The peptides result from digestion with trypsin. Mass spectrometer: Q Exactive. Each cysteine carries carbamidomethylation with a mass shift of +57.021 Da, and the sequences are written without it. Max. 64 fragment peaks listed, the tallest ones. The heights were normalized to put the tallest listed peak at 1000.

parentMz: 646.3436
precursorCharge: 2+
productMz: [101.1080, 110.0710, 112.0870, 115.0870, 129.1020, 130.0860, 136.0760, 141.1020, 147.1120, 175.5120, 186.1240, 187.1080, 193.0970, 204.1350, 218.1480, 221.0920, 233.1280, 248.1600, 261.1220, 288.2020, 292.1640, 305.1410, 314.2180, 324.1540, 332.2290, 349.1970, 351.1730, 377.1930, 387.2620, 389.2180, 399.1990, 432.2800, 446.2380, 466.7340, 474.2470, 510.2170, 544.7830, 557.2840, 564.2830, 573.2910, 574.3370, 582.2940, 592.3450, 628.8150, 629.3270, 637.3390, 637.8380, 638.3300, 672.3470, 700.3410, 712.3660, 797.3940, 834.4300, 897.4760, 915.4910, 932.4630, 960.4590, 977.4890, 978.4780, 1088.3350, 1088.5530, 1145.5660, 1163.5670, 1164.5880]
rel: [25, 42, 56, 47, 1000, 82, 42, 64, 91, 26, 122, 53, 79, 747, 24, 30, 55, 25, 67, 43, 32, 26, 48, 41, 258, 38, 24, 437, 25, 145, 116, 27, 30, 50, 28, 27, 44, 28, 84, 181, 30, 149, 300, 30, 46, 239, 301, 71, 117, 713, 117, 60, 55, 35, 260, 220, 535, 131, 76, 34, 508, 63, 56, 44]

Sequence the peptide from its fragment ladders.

The neutral mass calculated from the precursor m/z 646.3436 and charge 2+ is 1290.673 Da.

y ions in order from the C-terminus, measured from water plus a proton (19.018):
y1 147.1120: +128.0942 = K
y2 204.1350: +57.0230 = G
y3 332.2290: +128.0940 = K
y5 592.3450: +260.1160 = possibly L/I + M(+15.99), or P + Y
y? 915.4910: +323.1460 = possibly H + W
From: last y ion; to: whole peptide (MH+); difference: 376.19 = a stretch of undetermined residues

The b ions, taken from the N-terminus, build up from a proton (1.007):
b2 221.0920: +220.0847 = possibly G + Y
b3 377.1930: +156.1010 = R
b4 474.2470: +97.0540 = P
b6 700.3410: +226.0940 = possibly E + P
b7 797.3940: +97.0530 = P
b8 960.4590: +163.0650 = Y
b9 1088.5530: +128.0940 = K
b10 1145.5660: +57.0130 = G
From the final b ion to the whole peptide (MH+ minus water): 128.10 = K

So far the sequence reads <220.0847>RP<226.0940>PYKGK, with masses in place of the unread parts.

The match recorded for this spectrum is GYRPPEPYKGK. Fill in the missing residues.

The gap of 220.0847 is GY, calculated 220.085.
The gap of 226.0940 is PE, calculated 226.095.
Calculated mass 1290.672 Da; observed 1290.673 Da.

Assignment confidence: very strong, 99%
Identified fragments: Imm-K 101.1080, Imm-R-NH3 112.0870, y1-H2O 129.1020, y1-NH3 130.0860, Imm-Y 136.0760, y1 147.1120, y2-H2O 186.1240, y2-NH3 187.1080, a2 193.0970, y2 204.1350, b2 221.0920, internal-PY-CO 233.1280, internal-PY 261.1220, internal-YK 292.1640, y3-H2O 314.2180, internal-PPE 324.1540, y3 332.2290, a3 349.1970, b3 377.1930, internal-PYK 389.2180, b7++ 399.1990, internal-PYKG 446.2380, b4 474.2470, b9++ 544.7830, b10-H2O++ 564.2830, b10++ 573.2910, y5 592.3450, precursor-H2O++ 637.3390, precursor-H2O++ isotope 637.8380, a6 672.3470, b6 700.3410, internal-PPEPYK 712.3660, b7 797.3940, y8-H2O 897.4760, y8 915.4910, a8 932.4630, b8 960.4590, b9 1088.5530, b10 1145.5660